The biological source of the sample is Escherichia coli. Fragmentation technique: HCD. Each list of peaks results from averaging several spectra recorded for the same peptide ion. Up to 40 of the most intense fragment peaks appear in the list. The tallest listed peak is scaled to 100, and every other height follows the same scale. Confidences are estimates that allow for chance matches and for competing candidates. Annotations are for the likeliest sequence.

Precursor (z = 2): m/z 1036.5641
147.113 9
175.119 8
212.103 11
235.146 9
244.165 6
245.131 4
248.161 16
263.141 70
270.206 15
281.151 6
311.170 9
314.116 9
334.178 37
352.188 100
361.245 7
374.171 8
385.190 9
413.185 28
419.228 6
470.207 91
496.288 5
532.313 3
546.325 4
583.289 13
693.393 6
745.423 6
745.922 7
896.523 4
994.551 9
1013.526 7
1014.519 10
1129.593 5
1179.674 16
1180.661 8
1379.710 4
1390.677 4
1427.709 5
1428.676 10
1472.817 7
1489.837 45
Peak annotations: 470.207 b(5); 1489.837 y(14); 413.185 b(4); 1179.674 y(11); 248.161 y(2); 583.289 b(6); 212.103 internal PN; 385.190 a(4); 314.116 b(3); 311.170 internal PNV; 147.113 y(1); 994.551 y(9); 1180.661 y(11) isotope; 361.245 y(3); 745.922 y(14)^2+ isotope; 1472.817 y(14)-NH3; 693.393 y(6); 745.423 y(14)^2+; 496.288 internal PNVGK; 546.325 y(5)
Top candidate: C(pyrocam)GIVGLPNVGKSTLFNALTK (confidence 99%)
Theoretical neutral mass: 2071.1136 Da
From protein: Ribosome-binding ATPase YchF (ychF, P0ABU2)